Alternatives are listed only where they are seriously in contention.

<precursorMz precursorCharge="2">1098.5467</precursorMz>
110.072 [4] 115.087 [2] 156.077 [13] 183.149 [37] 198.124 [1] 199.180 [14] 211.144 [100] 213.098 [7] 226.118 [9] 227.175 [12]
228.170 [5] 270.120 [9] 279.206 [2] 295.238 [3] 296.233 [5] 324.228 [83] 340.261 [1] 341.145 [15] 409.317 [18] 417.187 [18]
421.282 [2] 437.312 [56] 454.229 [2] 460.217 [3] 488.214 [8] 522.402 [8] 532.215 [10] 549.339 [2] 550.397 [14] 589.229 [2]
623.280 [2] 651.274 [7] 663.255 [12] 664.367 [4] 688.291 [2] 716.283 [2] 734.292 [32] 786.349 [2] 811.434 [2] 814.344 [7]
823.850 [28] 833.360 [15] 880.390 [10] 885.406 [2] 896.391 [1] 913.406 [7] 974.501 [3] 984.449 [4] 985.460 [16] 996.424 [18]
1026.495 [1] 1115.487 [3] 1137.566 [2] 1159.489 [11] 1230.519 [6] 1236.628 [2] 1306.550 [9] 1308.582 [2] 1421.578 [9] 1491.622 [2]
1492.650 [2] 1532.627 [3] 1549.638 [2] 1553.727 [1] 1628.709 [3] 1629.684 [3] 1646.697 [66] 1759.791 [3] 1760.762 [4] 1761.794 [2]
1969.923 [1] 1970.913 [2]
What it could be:
#1 LIPLLPQDFYYVAMDFGGH (secure)
Modifications: none
Chemical formula: C106H150N22O27S
Theoretical neutral mass: 2195.0761 Da
Precursor mass error: +1.2 ppm
Residues whose order the peaks leave open: none
Fragment ions: imm H (110.072) | y1 (156.077) | IP-CO internal (183.149) | PQ-CO internal (198.124) | a2 (199.180) | IP internal (211.144) | y2 (213.098) | PQ internal (226.118) | b2 (227.175) | y3 (270.120) | a3 (296.233) | b3 (324.228) | PQD internal (341.145) | a4 (409.317) | y4 (417.187) | PLLP internal (421.282) | b4 (437.312) | LPQD internal (454.229) | PQDF internal (488.214) | a5 (522.402) | y5 (532.215) | PLLPQ internal (549.339) | b5 (550.397) | DFYY internal (589.229) | PQDFY internal (651.274) | y6 (663.255) | PLLPQD internal (664.367) | y7-H2O (716.283) | y7 (734.292) | PQDFYY internal (814.344) | y14 2+ (823.850) | y8 (833.360) | y15 2+ (880.390) | y17 2+ (985.460) | y9 (996.424) | y10 (1159.489) | y11 (1306.550) | y12 (1421.578) | y13-NH3 (1532.627) | y13 (1549.638) | y14 (1646.697) | y15 (1759.791) | y17 (1969.923) | y17 M+1 (1970.913)

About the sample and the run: Organism of origin: Homo sapiens. Fragmentation | HCD.